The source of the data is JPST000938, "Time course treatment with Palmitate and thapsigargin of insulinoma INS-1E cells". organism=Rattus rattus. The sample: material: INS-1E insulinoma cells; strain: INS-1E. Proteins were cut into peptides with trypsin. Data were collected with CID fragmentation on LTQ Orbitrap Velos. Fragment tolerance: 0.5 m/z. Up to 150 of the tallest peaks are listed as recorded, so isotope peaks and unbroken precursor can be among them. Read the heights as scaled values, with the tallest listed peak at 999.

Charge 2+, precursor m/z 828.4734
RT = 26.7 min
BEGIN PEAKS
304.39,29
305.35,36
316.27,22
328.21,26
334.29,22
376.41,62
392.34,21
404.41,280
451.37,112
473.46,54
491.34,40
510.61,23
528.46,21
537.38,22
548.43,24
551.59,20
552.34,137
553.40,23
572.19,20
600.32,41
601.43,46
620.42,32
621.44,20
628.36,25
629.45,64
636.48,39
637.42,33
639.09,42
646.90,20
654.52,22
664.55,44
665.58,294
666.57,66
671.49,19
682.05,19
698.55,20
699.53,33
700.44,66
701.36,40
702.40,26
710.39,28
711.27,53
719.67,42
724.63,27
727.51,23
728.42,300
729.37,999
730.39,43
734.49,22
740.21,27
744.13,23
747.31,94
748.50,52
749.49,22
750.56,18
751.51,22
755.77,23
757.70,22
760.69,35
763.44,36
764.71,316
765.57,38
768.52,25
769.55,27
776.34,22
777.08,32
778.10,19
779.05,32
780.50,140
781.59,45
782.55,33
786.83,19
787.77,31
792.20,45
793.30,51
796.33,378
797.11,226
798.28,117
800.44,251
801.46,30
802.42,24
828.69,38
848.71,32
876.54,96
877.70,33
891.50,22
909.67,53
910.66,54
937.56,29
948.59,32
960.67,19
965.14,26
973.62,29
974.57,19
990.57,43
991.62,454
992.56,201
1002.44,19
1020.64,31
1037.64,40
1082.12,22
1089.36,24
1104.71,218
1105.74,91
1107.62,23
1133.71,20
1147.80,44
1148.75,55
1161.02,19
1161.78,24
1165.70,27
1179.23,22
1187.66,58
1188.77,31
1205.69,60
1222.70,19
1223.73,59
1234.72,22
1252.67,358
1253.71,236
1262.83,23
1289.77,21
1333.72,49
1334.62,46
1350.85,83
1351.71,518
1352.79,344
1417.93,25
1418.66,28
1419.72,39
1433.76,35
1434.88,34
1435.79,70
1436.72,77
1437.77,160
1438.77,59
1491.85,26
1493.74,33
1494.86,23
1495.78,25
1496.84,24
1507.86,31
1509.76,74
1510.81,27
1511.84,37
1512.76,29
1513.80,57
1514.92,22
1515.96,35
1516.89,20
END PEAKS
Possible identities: {"[+304.2054]-VSQQEDITK[+304.2054]": "near certain, 99%"}
Mods: an iTRAQ 8-plex tag on the N-terminus and an iTRAQ 8-plex tag on K9
Calculated mass: 1654.9351 Da
Mass error: -1.7 ppm
Bonds covered: 8 of 8
From protein: Inositol monophosphatase 1 (Impa1, P97697)
Interpreted peaks: 376.41 (a1), 404.41 (b1), 451.37 (y1), 491.34 (b2), 552.34 (y2), 553.40 (y2 iso1), 601.43 (b3-H2O), 665.58 (y3), 666.57 (y3 iso1), 729.37 (b4-H2O), 747.31 (b4), 748.50 (b4 iso1), 780.50 (y4), 781.59 (y4 iso1), 876.54 (b5), 877.70 (b5 iso1), 909.67 (y5), 973.62 (b6-H2O), 991.62 (b6), 992.56 (b6 iso1), 1037.64 (y6), 1104.71 (b7), 1105.74 (b7 iso1), 1165.70 (y7), 1187.66 (b8-H2O), 1205.69 (b8), 1234.72 (y8-H2O), 1252.67 (y8), 1253.71 (y8 iso1)